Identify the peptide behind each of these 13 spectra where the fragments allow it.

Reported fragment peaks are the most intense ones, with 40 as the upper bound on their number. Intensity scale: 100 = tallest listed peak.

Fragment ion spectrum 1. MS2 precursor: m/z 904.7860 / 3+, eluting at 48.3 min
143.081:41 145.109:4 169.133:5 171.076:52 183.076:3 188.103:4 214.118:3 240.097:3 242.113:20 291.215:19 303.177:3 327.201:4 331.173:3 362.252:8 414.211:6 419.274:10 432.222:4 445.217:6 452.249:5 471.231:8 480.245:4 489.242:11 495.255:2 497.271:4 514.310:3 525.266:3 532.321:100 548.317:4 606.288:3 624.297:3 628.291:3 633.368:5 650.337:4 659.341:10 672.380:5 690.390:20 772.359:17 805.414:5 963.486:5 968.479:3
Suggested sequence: [iTRAQ4plex]-GETGP[Oxidation]P[Oxidation]GPVGSP[Oxidation]GLP[Oxidation]GAIGTDGTP[Oxidation]GAK[iTRAQ4plex]
ID confidence: more likely than not, 70%
Other possibilities: another sequence or form (less likely, 30%)
Peak assignments: 291.22 = y(1); 362.25 = y(2); 419.27 = y(3); 532.32 = y(4); 633.37 = y(5); 690.39 = y(6); 805.41 = y(7); 963.49 = y(9); 659.34 = y(13)++; 331.17 = b(2); 432.22 = b(3); 489.24 = b(4); 772.36 = b(7); 968.48 = b(9); 514.31 = y(4)-H2O; 672.38 = y(6)-H2O; 650.34 = y(13)-H2O++; 414.21 = b(3)-H2O; 471.23 = b(4)-H2O; 303.18 = a(2); 143.08 = internal GP[Oxidation]-CO; 171.08 = internal GP[Oxidation]; 242.11 = internal P[Oxidation]GA; 480.25 = internal P[Oxidation]P[Oxidation]GPV; 525.27 = internal P[Oxidation]GLP[Oxidation]GA; 145.11 = tag ion

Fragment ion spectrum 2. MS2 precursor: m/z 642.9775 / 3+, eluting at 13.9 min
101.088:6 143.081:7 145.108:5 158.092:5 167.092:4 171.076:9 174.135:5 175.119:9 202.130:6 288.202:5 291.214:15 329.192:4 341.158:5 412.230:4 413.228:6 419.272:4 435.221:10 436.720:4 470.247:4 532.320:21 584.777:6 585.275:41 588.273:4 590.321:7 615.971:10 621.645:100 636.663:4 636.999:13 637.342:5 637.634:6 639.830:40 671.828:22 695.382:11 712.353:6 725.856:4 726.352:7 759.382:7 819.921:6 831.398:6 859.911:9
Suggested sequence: [iTRAQ4plex]-GPNGDAGRP[Oxidation]GEP[Oxidation]GLM[Oxidation]GPR
ID confidence: more likely than not, 70%
Other possibilities: another sequence or form (less likely, 30%)
Peak assignments: 175.12 = y(1); 329.19 = y(3); 759.38 = y(7); 671.83 = y(13)++; 202.13 = b(1); 413.23 = b(3); 470.25 = b(4); 585.28 = b(5); 435.22 = b(8)++; 584.78 = b(11)++; 726.35 = b(14)++; 158.09 = y(1)-NH3; 412.23 = y(4)-CH4SO; 695.38 = y(7)-CH4SO; 639.83 = y(13)-CH4SO++; 174.14 = a(1); 621.65 = parent-CH4SO+++; 145.11 = tag ion

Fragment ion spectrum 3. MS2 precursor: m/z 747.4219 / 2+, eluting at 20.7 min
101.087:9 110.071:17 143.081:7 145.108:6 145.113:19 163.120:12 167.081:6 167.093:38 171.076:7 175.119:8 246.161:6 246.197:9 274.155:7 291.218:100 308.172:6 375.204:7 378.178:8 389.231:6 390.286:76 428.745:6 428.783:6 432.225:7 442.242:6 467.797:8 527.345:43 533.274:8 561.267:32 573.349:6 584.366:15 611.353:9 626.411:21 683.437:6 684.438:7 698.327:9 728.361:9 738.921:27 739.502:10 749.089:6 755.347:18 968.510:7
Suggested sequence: [iTRAQ4plex]-ETGEH[Carbamidomethyl]LVHVK[iTRAQ4plex]
ID confidence: more likely than not, 75%
Other possibilities: another sequence or form (less likely, 25%)
Peak assignments: 291.22 = y(1); 390.29 = y(2); 527.35 = y(3); 626.41 = y(4); 739.50 = y(5); 274.16 = b(1); 375.20 = b(2); 432.23 = b(3); 561.27 = b(4); 755.35 = b(5); 378.18 = b(5)++; 246.16 = a(1); 533.27 = a(4); 738.92 = parent-NH3++; 308.17 = internal H[Carbamidomethyl]L; 110.07 = immonium H

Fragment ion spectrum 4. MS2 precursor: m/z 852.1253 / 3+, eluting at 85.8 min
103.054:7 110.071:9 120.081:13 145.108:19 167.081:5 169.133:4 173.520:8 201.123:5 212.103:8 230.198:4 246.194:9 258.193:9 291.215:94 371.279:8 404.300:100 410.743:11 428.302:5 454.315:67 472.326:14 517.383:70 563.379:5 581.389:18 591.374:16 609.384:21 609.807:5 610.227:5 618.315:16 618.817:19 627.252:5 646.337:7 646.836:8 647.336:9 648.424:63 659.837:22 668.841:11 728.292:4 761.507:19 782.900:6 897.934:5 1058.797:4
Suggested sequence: [iTRAQ4plex]-IITHPNFN[Ammonia-loss]GNTLDNDIMLIK[iTRAQ4plex]
ID confidence: less likely, 35%
Other possibilities: [iTRAQ4plex]-IITHPNFNGN[Ammonia-loss]TLDNDIMLIK[iTRAQ4plex] (less likely, 35%); another sequence or form (less likely, 30%)
The site of the modification is ambiguous.
Peak assignments for the first candidate: 291.22 = y(1); 404.30 = y(2); 517.38 = y(3); 648.42 = y(4); 761.51 = y(5); 258.19 = b(1); 371.28 = b(2); 472.33 = b(3); 609.38 = b(4); 410.74 = b(6)++; 618.32 = b(10)++; 668.84 = b(11)++; 782.90 = b(13)++; 454.32 = b(3)-H2O; 591.37 = b(4)-H2O; 609.81 = b(10)-NH3++; 659.84 = b(11)-H2O++; 230.20 = a(1); 581.39 = a(4); 212.10 = internal PN; 627.25 = internal PNFN[Ammonia-loss]GN; 110.07 = immonium H; 120.08 = immonium F; 145.11 = tag ion; 618.82 = b(10)++ isotope

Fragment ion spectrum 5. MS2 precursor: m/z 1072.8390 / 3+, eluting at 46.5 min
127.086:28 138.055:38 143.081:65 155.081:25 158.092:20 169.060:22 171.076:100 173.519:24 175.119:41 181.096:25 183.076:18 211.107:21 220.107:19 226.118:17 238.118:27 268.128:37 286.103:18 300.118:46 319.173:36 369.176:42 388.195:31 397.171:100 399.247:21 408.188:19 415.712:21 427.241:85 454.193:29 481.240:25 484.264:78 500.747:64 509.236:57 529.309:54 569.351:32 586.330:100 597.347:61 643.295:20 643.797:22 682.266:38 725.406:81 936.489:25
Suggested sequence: [iTRAQ4plex]-GPQGLQGQQGGAGPTGPP[Oxidation]GEP[Oxidation]GDP[Oxidation]GP[Oxidation]MGPIGSR
ID confidence: less likely, 15%
Other possibilities: [iTRAQ4plex]-GPQGLQGQQGGAGPTGPP[Oxidation]GEP[Oxidation]GDP[Oxidation]GPM[Oxidation]GPIGSR (less likely, 15%); another sequence or form (more likely than not, 70%)
The site of the modification is ambiguous.
Peak assignments for the first candidate: 175.12 = y(1); 319.17 = y(3); 529.31 = y(5); 586.33 = y(6); 415.71 = y(8)++; 500.75 = y(10)++; 643.30 = y(13)++; 427.24 = b(3); 484.26 = b(4); 597.35 = b(5); 725.41 = b(6); 158.09 = y(1)-NH3; 399.25 = a(3); 569.35 = a(5); 127.09 = internal GP-CO; 143.08 = internal P[Oxidation]G-CO; 155.08 = internal GP; 171.08 = internal P[Oxidation]G; 211.11 = internal PP[Oxidation]; 226.12 = internal PQ; 268.13 = internal GPP[Oxidation]; 286.10 = internal P[Oxidation]GD; 300.12 = internal P[Oxidation]GE; 369.18 = internal TGPP[Oxidation]; 397.17 = internal PP[Oxidation]GE; 643.80 = y(13)++ isotope

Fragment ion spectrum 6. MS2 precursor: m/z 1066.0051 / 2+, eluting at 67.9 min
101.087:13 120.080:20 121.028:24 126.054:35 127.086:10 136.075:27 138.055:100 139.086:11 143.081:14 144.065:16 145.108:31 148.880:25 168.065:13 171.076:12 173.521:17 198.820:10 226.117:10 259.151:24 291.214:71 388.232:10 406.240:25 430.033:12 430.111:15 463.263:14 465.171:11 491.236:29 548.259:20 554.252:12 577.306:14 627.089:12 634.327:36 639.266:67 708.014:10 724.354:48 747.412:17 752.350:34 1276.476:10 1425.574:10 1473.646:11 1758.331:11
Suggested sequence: [iTRAQ4plex]-NYC[Carbamidomethyl]GLPGEYWLGND[Carbamidomethyl]K[iTRAQ4plex]
ID confidence: more likely than not, 70%
Other possibilities: another sequence or form (less likely, 30%)
Peak assignments: 291.21 = y(1); 463.26 = y(2); 577.31 = y(3); 634.33 = y(4); 747.41 = y(5); 259.15 = b(1); 639.27 = b(4); 752.35 = b(5); 554.25 = a(3); 724.35 = a(5); 136.08 = immonium Y; 145.11 = tag ion

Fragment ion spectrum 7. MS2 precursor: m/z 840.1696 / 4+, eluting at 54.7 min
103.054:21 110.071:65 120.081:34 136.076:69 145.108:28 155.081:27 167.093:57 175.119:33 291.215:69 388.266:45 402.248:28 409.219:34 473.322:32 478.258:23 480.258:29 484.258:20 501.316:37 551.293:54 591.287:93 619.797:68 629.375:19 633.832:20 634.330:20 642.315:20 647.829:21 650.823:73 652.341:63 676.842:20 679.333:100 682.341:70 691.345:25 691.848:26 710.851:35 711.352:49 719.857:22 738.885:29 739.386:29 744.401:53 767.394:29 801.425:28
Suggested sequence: [iTRAQ4plex]-LSGVQDGHQDISLLYTEPGAGQTH[Carbamidomethyl]TAASFR
ID confidence: less likely, 25%
Other possibilities: [iTRAQ4plex]-LSGVQDGHQDISLLYTE[Carbamidomethyl]PGAGQTHTAASFR (less likely, 5%); another sequence or form (more likely than not, 70%)
The site of the modification is ambiguous.
Peak assignments for the first candidate: 175.12 = y(1); 409.22 = y(3); 480.26 = y(4); 551.29 = y(5); 652.34 = y(6); 679.33 = y(13)++; 402.25 = b(3); 501.32 = b(4); 629.38 = b(5); 744.40 = b(6); 801.43 = b(7); 591.29 = b(10)++; 647.83 = b(11)++; 691.35 = b(12)++; 634.33 = y(6)-H2O; 682.34 = b(12)-H2O++; 738.89 = b(13)-H2O++; 473.32 = a(4); 155.08 = internal PG; 110.07 = immonium H; 120.08 = immonium F; 136.08 = immonium Y; 145.11 = tag ion; 691.85 = b(12)++ isotope; 739.39 = b(13)-H2O++ isotope

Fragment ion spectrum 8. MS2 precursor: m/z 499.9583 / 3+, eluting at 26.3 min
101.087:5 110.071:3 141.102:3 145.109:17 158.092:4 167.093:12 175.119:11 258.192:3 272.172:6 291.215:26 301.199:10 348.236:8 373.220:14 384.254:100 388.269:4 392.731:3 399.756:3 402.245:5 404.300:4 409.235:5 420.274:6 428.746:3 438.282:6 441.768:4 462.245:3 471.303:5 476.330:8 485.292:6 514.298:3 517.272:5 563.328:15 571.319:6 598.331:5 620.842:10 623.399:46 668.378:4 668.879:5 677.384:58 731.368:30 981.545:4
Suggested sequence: unidentified

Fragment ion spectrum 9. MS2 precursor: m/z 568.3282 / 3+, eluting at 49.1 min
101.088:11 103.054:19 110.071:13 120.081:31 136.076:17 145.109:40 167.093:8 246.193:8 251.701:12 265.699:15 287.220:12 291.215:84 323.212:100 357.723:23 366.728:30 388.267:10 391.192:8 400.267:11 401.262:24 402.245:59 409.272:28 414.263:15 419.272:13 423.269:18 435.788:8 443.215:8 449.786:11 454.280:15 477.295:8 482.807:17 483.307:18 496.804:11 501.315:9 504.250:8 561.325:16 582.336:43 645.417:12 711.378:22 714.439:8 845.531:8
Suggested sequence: [iTRAQ4plex]-LK[iTRAQ4plex]N[Deamidated]SLFEYQK[iTRAQ4plex]
ID confidence: almost certain, 99%
Other possibilities: none in contention
Modified residues: an iTRAQ 4-plex tag on the N-terminus, an iTRAQ 4-plex tag on K2, deamidation on N3 and an iTRAQ 4-plex tag on K10 | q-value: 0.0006 | Order taken from the database: L1-K2
Peak assignments: 291.22 = y(1); 419.27 = y(2); 582.34 = y(3); 711.38 = y(4); 265.70 = b(2)++; 645.42 = b(3); 323.21 = b(3)++; 366.73 = b(4)++; 845.53 = b(5); 423.27 = b(5)++; 496.80 = b(6)++; 561.33 = b(7)++; 401.26 = y(2)-H2O; 402.25 = y(2)-NH3; 714.44 = b(4)-H2O; 357.72 = b(4)-H2O++; 414.26 = b(5)-H2O++; 120.08 = immonium F; 136.08 = immonium Y; 145.11 = tag ion

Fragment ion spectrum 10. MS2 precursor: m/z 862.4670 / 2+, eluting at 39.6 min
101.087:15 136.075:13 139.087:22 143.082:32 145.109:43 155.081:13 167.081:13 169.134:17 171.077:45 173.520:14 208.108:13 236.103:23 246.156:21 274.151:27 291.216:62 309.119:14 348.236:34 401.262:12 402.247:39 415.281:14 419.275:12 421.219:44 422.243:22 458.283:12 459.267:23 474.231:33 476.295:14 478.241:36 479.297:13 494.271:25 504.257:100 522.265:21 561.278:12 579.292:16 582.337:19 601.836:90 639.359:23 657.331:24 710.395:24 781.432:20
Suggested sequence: no confident match

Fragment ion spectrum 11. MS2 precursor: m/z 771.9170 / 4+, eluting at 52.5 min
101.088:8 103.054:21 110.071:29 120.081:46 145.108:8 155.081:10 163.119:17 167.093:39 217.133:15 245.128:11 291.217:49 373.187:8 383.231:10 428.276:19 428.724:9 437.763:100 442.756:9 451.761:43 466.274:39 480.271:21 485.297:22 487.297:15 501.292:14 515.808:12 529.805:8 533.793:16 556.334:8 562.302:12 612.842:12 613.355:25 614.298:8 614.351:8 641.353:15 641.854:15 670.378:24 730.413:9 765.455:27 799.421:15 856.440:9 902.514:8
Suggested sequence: [iTRAQ4plex]-YK[iTRAQ4plex]GQHVPGSPFQFTVGPLGEGGAH[Carbamidomethyl]K[iTRAQ4plex]
ID confidence: about even, 60%
Other possibilities: [iTRAQ4plex]-YK[iTRAQ4plex]GQHVPGSPFQFTVGPLGE[Carbamidomethyl]GGAHK[iTRAQ4plex] (less likely, 10%); another sequence or form (less likely, 30%)
The site of the modification is ambiguous.
Peak assignments for the first candidate: 291.22 = y(1); 485.30 = y(2); 556.33 = y(3); 613.36 = y(4); 670.38 = y(5); 799.42 = y(6); 856.44 = y(7); 428.72 = y(7)++; 533.79 = y(9)++; 562.30 = y(10)++; 765.46 = b(4); 383.23 = b(4)++; 902.51 = b(5); 451.76 = b(5)++; 501.29 = b(6)++; 442.76 = b(5)-H2O++; 612.84 = b(9)-H2O++; 155.08 = internal PG; 217.13 = internal PF-CO; 245.13 = internal PF; 373.19 = internal PFQ; 614.30 = internal PGSPFQ; 110.07 = immonium H; 120.08 = immonium F

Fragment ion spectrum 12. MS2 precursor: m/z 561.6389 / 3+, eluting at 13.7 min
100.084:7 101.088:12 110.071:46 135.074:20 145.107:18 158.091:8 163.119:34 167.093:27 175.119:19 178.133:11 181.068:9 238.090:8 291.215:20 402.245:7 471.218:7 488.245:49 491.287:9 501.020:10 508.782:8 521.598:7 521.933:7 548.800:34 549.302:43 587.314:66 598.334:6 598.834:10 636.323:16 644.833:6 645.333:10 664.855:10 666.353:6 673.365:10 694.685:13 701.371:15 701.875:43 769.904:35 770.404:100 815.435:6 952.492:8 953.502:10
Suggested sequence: [iTRAQ4plex]-HIQK[iTRAQ4plex]E[Carbamidomethyl]DVPSER
ID confidence: more likely than not, 70%
Other possibilities: another sequence or form (less likely, 30%)
Peak assignments: 175.12 = y(1); 488.25 = y(4); 587.31 = y(5); 644.83 = y(9)++; 701.37 = y(10)++; 491.29 = b(5)++; 548.80 = b(6)++; 598.33 = b(7)++; 158.09 = y(1)-NH3; 471.22 = y(4)-NH3; 636.32 = y(9)-NH3++; 673.37 = internal K[iTRAQ4plex]E[Carbamidomethyl]DV; 110.07 = immonium H; 549.30 = b(6)++ isotope

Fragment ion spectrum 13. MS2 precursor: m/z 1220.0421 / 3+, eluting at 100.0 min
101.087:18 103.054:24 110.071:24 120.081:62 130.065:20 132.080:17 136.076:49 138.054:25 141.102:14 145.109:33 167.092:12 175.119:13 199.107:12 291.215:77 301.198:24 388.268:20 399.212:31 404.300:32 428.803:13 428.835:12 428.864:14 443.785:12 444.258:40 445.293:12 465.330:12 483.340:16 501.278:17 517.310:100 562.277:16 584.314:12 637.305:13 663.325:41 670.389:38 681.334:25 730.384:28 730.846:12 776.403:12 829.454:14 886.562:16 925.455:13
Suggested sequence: [iTRAQ4plex]-VAEGTQVLELPFK[iTRAQ4plex]GDDITMVLILPK[iTRAQ4plex]PEK[iTRAQ4plex] isolated at M+1
ID confidence: highly likely, 90%
Other possibilities: none in contention
Modified residues: an iTRAQ 4-plex tag on the N-terminus, an iTRAQ 4-plex tag on K13, an iTRAQ 4-plex tag on K25 and an iTRAQ 4-plex tag on K28 | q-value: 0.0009 | Order taken from the database: V1-E3, T5-Q6, L8-L23, P24-K25, P26-E27
Peak assignments: 291.22 = y(1); 517.31 = y(3); 886.56 = y(5); 443.79 = y(5)++; 444.26 = b(3); 501.28 = b(4); 730.38 = b(6); 829.45 = b(7); 584.31 = b(5)-H2O; 483.34 = internal LPK[iTRAQ4plex]; 120.08 = immonium F; 145.11 = tag ion

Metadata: The specimen is from Homo sapiens. Recorded for this sample: material: brain vessel tissue; groups in itraq mix: control and three intracranial aneurysm subgroups (pooled). Digestion: trypsin. MS2 spectra: HCD, acquired on LTQ Orbitrap.